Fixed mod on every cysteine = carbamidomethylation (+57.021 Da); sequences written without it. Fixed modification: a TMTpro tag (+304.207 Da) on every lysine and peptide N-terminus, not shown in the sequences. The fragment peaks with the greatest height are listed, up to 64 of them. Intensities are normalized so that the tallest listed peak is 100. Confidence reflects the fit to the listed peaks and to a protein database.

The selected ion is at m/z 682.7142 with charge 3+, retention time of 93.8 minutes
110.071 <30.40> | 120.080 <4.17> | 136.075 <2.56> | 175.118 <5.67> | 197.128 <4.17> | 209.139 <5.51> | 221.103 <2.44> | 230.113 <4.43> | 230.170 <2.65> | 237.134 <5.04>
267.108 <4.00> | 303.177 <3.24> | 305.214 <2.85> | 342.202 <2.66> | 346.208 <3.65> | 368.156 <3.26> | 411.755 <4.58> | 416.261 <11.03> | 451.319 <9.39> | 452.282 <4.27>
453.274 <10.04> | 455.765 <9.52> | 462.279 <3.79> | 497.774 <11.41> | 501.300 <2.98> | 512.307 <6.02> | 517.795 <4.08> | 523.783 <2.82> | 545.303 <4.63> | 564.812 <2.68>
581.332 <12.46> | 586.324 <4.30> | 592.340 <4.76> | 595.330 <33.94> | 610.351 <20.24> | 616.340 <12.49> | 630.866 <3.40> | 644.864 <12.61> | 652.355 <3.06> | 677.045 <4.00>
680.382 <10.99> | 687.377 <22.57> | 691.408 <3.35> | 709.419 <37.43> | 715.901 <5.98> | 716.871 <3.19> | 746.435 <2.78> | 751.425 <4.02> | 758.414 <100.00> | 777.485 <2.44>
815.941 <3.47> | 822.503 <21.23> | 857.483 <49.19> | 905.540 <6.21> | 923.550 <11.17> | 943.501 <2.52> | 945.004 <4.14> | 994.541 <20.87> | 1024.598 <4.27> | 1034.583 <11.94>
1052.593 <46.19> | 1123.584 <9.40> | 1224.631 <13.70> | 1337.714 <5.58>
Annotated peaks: immonium H 110.071 | immonium F 120.080 | y1 175.118 | int HV-CO 209.139 | int HV 237.134 | int EH 267.108 | y3 303.177 | tag ion 305.214 | int TEH 368.156 | y4 416.261 | b1 452.282 | y10 2+ 497.774 | y5 545.303 | b8-H2O 2+ 586.324 | b3-H2O 592.340 | b8 2+ 595.330 | b3 610.351 | y6 616.340 | b9 2+ 644.864 | precursor-NH3 3+ 677.045 | b10 2+ 680.382 | y7 687.377 | b4-H2O 691.408 | b4 709.419 | b11 2+ 715.901 | b12 2+ 751.425 | y8 758.414 | b13 2+ 815.941 | b5 822.503 | y9 857.483 | b6-H2O 905.540 | b6 923.550 | y10 994.541 | a7 1024.598 | b7-H2O 1034.583 | b7 1052.593 | y11 1123.584 | y12 1224.631 | y13 1337.714
Matches:
#1 FGTVLTEHVAAAELGAR | almost certain
Monoisotopic mass: 2045.1230 Da; Error: -1.1 ppm; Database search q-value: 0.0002; Protein match: 5-hydroxymethyl-dUMP N-hydrolase (DNPH1, O43598); Position in protein: 49-65; Protein's organism: Homo sapiens; Order not shown by the fragments: G2-T3, G15-A16

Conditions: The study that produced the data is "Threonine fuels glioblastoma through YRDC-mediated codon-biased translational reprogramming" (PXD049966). Organism of origin: Homo sapiens. Cell pellets lysed in NP-40 buffer with protease and phosphatase inhibitors; 50 µg protein trypsin-digested, TMTpro labelled, fractionated, and analysed on an Orbitrap Fusion Lumos with MS2 acquisition. Digested with trypsin. Instrument used: Orbitrap Fusion Lumos. Fragmentation used: HCD.